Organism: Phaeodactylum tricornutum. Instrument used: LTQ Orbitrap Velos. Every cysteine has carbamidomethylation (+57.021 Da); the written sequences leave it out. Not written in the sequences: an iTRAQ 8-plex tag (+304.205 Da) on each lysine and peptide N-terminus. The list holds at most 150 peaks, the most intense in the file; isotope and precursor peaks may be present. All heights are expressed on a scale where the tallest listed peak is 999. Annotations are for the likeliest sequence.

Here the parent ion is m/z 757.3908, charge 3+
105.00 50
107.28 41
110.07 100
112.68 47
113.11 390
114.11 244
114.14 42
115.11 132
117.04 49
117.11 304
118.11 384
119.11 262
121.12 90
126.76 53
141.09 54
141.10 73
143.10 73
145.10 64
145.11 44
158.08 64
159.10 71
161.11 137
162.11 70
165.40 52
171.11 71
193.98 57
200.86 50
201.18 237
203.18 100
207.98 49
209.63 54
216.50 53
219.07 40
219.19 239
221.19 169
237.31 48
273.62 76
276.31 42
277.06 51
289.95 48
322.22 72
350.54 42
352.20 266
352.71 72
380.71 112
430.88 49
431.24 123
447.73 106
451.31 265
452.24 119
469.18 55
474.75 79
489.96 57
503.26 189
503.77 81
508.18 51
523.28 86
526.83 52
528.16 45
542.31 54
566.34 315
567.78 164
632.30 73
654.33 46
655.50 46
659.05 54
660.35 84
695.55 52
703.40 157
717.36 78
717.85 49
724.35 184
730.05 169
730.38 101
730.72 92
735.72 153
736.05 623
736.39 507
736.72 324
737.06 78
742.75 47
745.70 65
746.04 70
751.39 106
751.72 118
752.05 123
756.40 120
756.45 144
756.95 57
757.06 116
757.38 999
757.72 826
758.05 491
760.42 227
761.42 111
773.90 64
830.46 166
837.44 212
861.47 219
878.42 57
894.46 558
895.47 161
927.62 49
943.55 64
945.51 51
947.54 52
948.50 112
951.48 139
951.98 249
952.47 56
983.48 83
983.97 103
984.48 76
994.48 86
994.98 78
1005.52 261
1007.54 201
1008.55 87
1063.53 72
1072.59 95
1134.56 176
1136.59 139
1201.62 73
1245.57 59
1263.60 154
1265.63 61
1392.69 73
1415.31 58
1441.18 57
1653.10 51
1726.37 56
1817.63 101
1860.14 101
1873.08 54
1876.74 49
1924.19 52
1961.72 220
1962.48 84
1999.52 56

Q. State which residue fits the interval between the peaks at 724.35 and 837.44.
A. Here the gap is 113.09, a match for leucine or isoleucine (L/I) with its residue mass of 113.08.

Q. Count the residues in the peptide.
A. 16 residues.

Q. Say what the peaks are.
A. 451.31 -> y1; 566.34 -> y2; 703.40 -> y3; 352.20 -> y3++; 760.42 -> y4; 380.71 -> y4++; 861.47 -> y5; 431.24 -> y5++; 948.50 -> y6; 474.75 -> y6++; 1005.52 -> y7; 503.26 -> y7++; 1134.56 -> y8; 567.78 -> y8++; 1263.60 -> y9; 632.30 -> y9++; 717.36 -> y11++; 773.90 -> y12++; 452.24 -> b1; 523.28 -> b2; 724.35 -> b4; 837.44 -> b5; 894.46 -> b6; 1007.54 -> b7; 1136.59 -> b8; 1265.63 -> b9; 660.35 -> b4-CH4SO; 830.46 -> b6-CH4SO; 943.55 -> b7-CH4SO; 1072.59 -> b8-CH4SO; 1201.62 -> b9-CH4SO; 736.05 -> p-CH4SO+++; 751.39 -> p-H2O+++; 757.38 -> p+++; 171.11 -> internal LG; 110.07 -> imm(H); 113.11 -> tag reporter; 114.11 -> tag reporter; 115.11 -> tag reporter; 117.11 -> tag reporter; 118.11 -> tag reporter; 119.11 -> tag reporter; 121.12 -> tag reporter; 352.71 -> y3++ iso1; 503.77 -> y7++ iso1; 717.85 -> y11++ iso1; 736.39 -> p-CH4SO+++ iso1; 736.72 -> p-CH4SO+++ iso2; 737.06 -> p-CH4SO+++ iso3; 751.72 -> p-H2O+++ iso1; 752.05 -> p-H2O+++ iso2; 757.72 -> p+++ iso1; 758.05 -> p+++ iso2; 761.42 -> y4 iso1; 895.47 -> b6 iso1; 1008.55 -> b7 iso1

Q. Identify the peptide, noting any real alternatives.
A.
- M(ox)ASNLGLEEGSTGHDK (prob. 0.99)